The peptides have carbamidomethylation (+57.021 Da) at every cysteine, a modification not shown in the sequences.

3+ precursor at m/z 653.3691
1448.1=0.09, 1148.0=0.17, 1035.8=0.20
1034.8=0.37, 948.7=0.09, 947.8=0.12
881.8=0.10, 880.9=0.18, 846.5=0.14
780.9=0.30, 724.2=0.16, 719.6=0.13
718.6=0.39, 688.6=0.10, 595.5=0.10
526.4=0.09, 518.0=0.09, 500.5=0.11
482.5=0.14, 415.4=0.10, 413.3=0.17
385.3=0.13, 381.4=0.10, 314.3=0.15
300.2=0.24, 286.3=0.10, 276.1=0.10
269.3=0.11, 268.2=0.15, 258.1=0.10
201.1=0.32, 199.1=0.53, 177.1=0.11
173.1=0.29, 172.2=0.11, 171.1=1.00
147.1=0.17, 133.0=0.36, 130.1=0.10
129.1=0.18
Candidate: VVSIIADLLSTKPDMVEK (0.99)
Modifications: none
Molecular formula: C87H152N20O28S
Precursor mass error: +2.5 ppm
Backbone bonds with an ion: 12 of 17
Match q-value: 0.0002
Assignments: 147.1 y1, 171.1 a2, 199.1 b2, 268.2 b3-H2O, 276.1 y2, 286.3 b3, 381.4 b4-H2O, 518.0 y9++, 688.6 y12++, 718.6 y6, 719.6 y6 isotope, 724.2 y13++, 780.9 y14++, 846.5 y7, 880.9 y16++, 947.8 y8, 948.7 y8 isotope, 1034.8 y9, 1035.8 y9 isotope, 1148.0 y10

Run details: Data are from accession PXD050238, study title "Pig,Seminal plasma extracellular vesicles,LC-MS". Source organism: Sus scrofa domesticus. Experimental condition: strain: Yorkshire; material: seminal plasma extracellular vesicles; extract: ultracentrifugation-isolated vesicles, urea lysis, FASP trypsin digest. Digestion: trypsin. Mass spectrometer: Orbitrap Fusion. Fragmentation method: HCD. Low-resolution MS/MS; allow 0.5 m/z on fragment masses.